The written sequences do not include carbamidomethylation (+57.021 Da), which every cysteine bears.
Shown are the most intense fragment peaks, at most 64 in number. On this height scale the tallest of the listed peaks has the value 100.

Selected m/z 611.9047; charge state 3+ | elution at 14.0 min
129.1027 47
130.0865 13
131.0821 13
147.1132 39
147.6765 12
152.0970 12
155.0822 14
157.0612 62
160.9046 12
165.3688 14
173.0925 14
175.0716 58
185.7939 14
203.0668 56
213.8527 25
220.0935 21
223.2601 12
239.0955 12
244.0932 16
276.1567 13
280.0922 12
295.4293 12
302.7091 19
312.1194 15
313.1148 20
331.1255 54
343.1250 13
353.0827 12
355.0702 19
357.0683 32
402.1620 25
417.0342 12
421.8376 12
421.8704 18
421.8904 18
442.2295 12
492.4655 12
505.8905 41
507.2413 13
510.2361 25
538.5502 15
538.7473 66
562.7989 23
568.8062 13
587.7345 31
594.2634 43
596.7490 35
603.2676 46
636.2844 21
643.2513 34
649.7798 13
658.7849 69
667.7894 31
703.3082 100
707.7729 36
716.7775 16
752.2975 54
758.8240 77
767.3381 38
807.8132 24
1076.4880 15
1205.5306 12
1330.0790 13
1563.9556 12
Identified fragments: 129.1027 (y1-H2O); 130.0865 (y1-NH3); 147.1132 (y1); 173.0925 (y3-H2O^2); 175.0716 (a2); 203.0668 (b2); 244.0932 (internal DQ); 276.1567 (y2); 313.1148 (b3-H2O); 331.1255 (b3); 402.1620 (b4); 507.2413 (y5); 510.2361 (y10-H3PO4^2); 538.7473 (y11-H3PO4^2); 587.7345 (y11^2); 603.2676 (y12-H3PO4^2); 636.2844 (y6); 643.2513 (y12-H2O^2); 667.7894 (y13-H3PO4^2); 703.3082 (y14-H3PO4^2); 707.7729 (y13-H2O^2); 716.7775 (y13^2); 752.2975 (y14^2); 767.3381 (y15-H3PO4^2); 807.8132 (y15-NH3^2); 1076.4880 (y11-H3PO4); 1205.5306 (y12-H3PO4)
Peptide call: SDQAEEGGS[Phospho]EKEGSSEK
Estimated confidence: confident, 99%
Also possible: nothing close
Molecular formula: C67H109N20O38P; Theoretical neutral mass: 1832.6949 Da; Error: -1.4 ppm; Protein: Neurofilament medium polypeptide (NEFM, P07197); Residues whose order the peaks leave open: S1-D2, G7-K11, G13-S15

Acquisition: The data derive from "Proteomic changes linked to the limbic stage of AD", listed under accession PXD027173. Sample organism: Homo sapiens. Conditions of this sample: material: brain tissue, hippocampal formation; clinical group: Alzheimer's disease (Braak stage III-IV); extract: Fe(III)-IMAC phosphopeptide enrichment. The protease here was trypsin. Instrument: Q Exactive HF, HCD.